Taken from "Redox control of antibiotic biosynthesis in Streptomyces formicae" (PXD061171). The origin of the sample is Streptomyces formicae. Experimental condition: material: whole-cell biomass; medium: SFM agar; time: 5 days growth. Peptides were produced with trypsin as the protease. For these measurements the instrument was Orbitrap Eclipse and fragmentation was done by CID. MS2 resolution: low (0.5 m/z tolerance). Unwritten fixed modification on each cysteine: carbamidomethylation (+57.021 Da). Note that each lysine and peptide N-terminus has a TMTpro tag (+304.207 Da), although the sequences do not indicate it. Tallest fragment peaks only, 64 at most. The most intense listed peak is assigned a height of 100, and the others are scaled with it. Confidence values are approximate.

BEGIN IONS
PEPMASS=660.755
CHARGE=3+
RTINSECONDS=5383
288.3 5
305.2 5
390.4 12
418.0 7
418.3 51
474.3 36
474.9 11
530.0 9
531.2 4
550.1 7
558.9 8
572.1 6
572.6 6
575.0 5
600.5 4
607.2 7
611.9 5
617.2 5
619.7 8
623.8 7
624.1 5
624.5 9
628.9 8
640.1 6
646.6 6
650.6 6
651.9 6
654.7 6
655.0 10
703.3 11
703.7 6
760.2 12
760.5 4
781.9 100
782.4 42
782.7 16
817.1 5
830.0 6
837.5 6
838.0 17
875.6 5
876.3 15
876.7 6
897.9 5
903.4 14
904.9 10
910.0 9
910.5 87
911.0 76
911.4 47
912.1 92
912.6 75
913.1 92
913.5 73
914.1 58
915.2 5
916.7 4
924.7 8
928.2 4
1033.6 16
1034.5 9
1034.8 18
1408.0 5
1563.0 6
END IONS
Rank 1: LPKPVYVLSSIR
Estimated confidence: very high, 99%
Mods: only the fixed ones; Elemental formula: C81[13C]14H160N18[15N]4O22; Source protein: Secreted protein (KY5_3790c, A0A291QB71); Protein positions: 166-177; Species: Streptomyces formicae; Residues whose order the peaks leave open: P2-K3, P4-V5, Y6-V7, S9-I11
Peak annotations:
a1: 390.4
b1: 418.3
b3^2+: 474.3
b5^2+: 572.6
precursor-H2O^3+: 655.0
b7^2+: 703.3
b8^2+: 760.2
y11^2+: 781.9
y7: 837.5
b10-H2O^2+: 838.0
b11^2+: 903.4
y9: 1033.6
y9 iso1: 1034.5
y11: 1563.0